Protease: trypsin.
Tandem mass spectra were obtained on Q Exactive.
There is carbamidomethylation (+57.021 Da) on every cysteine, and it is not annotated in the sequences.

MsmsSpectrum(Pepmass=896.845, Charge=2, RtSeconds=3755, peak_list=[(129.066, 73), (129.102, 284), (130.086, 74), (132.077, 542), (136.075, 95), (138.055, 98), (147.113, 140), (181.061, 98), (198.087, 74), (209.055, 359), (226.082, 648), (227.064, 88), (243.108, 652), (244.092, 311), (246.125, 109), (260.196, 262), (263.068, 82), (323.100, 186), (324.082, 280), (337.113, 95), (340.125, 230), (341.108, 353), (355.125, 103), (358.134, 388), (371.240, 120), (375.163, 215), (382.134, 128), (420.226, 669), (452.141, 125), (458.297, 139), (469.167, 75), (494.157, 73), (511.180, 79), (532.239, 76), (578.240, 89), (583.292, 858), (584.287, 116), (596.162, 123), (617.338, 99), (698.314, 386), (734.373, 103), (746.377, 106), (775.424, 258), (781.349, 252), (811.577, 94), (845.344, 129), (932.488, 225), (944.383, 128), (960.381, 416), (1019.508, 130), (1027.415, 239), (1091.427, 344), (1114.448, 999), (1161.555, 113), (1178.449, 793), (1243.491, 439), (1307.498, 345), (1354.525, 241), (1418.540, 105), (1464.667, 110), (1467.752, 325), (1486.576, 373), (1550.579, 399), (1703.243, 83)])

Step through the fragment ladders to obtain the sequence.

The precursor ion at m/z 896.845 carries charge 2+, so its neutral mass is 1791.675 Da.

We read the y series from the C-terminus, starting from water plus a proton (19.018):
y1 147.113: +128.095 = K
y2 260.196: +113.083 = L/I
y3 420.226: +160.030 = C(+57.02)
y4 583.292: +163.066 = Y
y5 698.314: +115.022 = D
y6 845.344: +147.030 = M(+15.99)
y7 960.381: +115.037 = D
y8 1091.427: +131.046 = M
y9 1178.449: +87.022 = S
y10 1307.498: +129.049 = E
y12 1550.579: +243.081 = a mass that would fit D + Q, or E + N, or G + W
From the final y ion to the whole peptide (MH+): 242.10 = a mass that would fit N + Q

Starting from a proton (1.007), the b series reads from the N-terminus:
b2 243.108: +242.101 = a mass that would fit N + Q
b3 358.134: +115.026 = D

From b 358.134, y 1307.498 and the neutral mass: 128.06 = Q

The steps fix (242.101 Da)DQESMDM(ox)DYCLK, where a mass stands for residues that they leave open. Any L could be I.

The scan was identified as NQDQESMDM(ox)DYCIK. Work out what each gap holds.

- NQ: calculated 242.102, observed 242.101
Its calculated mass is 1791.675 Da, and the precursor gives 1791.675.

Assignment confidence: fairly confident
Other possibilities: NQDQESM(ox)DMDYCIK (doubtful)
Interpreted peaks, assuming the first:
1114.448	y9-CH4SO
583.292	y4
1178.449	y9
420.226	y3
243.108	b2
226.082	b2-NH3
1243.491	y10-CH4SO
960.381	y7
1550.579	y12
358.134	b3
698.314	y5
1486.576	y12-CH4SO
341.108	b3-NH3
1307.498	y10
1091.427	y8
244.092	int. QD
129.102	y1-H2O
260.196	y2
781.349	y6-CH4SO
1027.415	y8-CH4SO
340.125	b3-H2O
147.113	y1
845.344	y6
1418.540	y11-NH3
136.075	Y immonium
263.068	int. DM(ox)
469.167	b4-NH3
130.086	y1-NH3